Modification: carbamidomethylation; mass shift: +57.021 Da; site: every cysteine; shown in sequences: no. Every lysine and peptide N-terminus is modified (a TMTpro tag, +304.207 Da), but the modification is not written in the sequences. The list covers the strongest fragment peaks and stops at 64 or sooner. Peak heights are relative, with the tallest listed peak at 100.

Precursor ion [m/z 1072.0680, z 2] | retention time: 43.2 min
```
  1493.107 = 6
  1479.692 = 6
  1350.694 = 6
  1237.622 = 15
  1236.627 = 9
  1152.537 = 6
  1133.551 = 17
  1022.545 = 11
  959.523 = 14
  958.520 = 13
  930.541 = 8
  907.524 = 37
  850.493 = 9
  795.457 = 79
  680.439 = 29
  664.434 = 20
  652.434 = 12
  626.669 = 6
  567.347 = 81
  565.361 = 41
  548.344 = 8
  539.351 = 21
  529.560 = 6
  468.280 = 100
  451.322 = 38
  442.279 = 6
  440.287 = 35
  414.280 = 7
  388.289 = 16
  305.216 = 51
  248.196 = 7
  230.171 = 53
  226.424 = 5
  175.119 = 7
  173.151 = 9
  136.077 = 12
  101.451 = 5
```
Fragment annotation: y1 at 451.322, y2 at 565.361, y3 at 664.434, y5 at 850.493, y6 at 907.524, y7 at 1022.545, b1 at 468.280, b2 at 567.347, b3 at 680.439, b4 at 795.457, b5 at 958.520, b7 at 1236.627, b10 at 1479.692, y2-NH3 at 548.344, a1 at 440.287, a2 at 539.351, a3 at 652.434, immonium Y at 136.077, whole tag at 305.216, b5 iso1 at 959.523
Potential peptides: {"YVIDYYDGGEVNK": 0.99}
Mods: only the fixed ones
Formula: C86[13C]14H149N17[15N]4O30
Matched intensity: 77%
Bonds covered: 11 of 12
Protein's organism: Mus musculus
Observed mass: 2142.121 Da
Stretches of unproven order: G9-E10

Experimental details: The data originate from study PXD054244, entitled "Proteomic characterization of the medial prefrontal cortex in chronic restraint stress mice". Source species: Mus musculus. Protease for the digest: trypsin. The data come from Orbitrap Fusion Lumos.